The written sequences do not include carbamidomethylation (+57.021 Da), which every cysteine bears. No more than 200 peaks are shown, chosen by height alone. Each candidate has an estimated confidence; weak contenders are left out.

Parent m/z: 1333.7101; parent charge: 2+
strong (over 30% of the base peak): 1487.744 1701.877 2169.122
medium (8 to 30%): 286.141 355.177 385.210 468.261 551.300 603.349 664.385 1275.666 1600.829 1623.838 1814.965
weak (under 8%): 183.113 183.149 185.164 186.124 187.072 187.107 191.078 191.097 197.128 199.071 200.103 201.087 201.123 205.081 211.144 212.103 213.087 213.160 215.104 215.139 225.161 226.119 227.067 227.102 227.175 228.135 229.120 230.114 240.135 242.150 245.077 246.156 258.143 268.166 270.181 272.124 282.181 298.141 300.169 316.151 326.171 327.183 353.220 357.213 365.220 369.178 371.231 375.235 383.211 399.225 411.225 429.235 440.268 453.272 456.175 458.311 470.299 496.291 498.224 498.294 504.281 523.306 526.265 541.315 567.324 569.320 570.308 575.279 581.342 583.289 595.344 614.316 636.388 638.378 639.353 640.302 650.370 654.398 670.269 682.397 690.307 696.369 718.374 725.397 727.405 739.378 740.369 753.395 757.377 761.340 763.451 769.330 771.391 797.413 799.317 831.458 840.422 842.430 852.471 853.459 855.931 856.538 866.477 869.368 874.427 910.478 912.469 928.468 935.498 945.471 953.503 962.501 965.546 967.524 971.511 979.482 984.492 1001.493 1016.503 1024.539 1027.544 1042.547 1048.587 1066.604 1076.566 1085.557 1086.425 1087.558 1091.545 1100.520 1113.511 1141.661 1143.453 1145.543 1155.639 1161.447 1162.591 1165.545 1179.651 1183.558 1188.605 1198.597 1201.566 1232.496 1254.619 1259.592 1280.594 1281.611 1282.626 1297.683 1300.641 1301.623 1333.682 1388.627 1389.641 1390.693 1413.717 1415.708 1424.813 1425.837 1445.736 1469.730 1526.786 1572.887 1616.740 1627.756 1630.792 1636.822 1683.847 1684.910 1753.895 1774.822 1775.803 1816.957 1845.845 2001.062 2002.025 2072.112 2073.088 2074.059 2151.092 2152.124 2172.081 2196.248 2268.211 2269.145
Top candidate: IDGLVPAWLTLPDIAEMIDVEVTR - firm, 99%
Mods: none
Elemental formula: C121H196N28O37S
Error: +0.7 ppm
Share of listed intensity explained: 67%
Cleavages seen: 20 of 23
Protein: DNA-binding protein (SRIMR7_30495, A0ABY3ZDH2)
Position in protein: 8-31
Organism: Streptomyces rimosus
Fragment matches: y3 at 375.235, y4 at 504.281, y5 at 603.349, y6 at 718.374, y7 at 831.458, y8 at 962.501, y9 at 1091.545, y10 at 1162.591, y11 at 1275.666, y12 at 1390.693, y13 at 1487.744, y14 at 1600.829, y15 at 1701.877, y16 at 1814.965, y17 at 2001.062, y19 at 2169.122, y20 at 2268.211, b2 at 229.120, b3 at 286.141, b4 at 399.225, b5 at 498.294, b6 at 595.344, b8 at 852.471, b9 at 965.546, b10 at 1066.604, y8-NH3 at 945.471, y10-NH3 at 1145.543, y13-H2O at 1469.730, y15-H2O^2 at 842.430, y18-H2O^2 at 1027.544, y19-NH3 at 2152.124, y19-NH3^2 at 1076.566, b10-H2O at 1048.587, a2 at 201.123, a3 at 258.143, a4 at 371.231, a5 at 470.299, internal-LP-CO at 183.149, internal-LV-CO at 185.164, internal-DV-CO at 187.107, internal-VP at 197.128, internal-AE at 201.087, internal-LP at 211.144, internal-PD at 213.087, internal-LV at 213.160, internal-DV at 215.104, internal-LT at 215.139, internal-VPA at 268.166, internal-GLV at 270.181, internal-WL at 300.169, internal-LPD at 326.171, internal-PAW at 355.177, internal-DGLV at 385.210, internal-VEVT at 429.235, internal-PAWL at 468.261, internal-PAWLTL at 682.397

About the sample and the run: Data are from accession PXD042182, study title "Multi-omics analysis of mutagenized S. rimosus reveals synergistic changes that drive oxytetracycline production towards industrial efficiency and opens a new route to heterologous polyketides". Sample: Streptomyces rimosus subsp. rimosus. Sample details: material: cells. Enzymatic digestion was performed using trypsin. The spectra were recorded on Q Exactive HF. Multiply charged fragments may be listed at their singly charged m/z, since the data were charge-deconvoluted.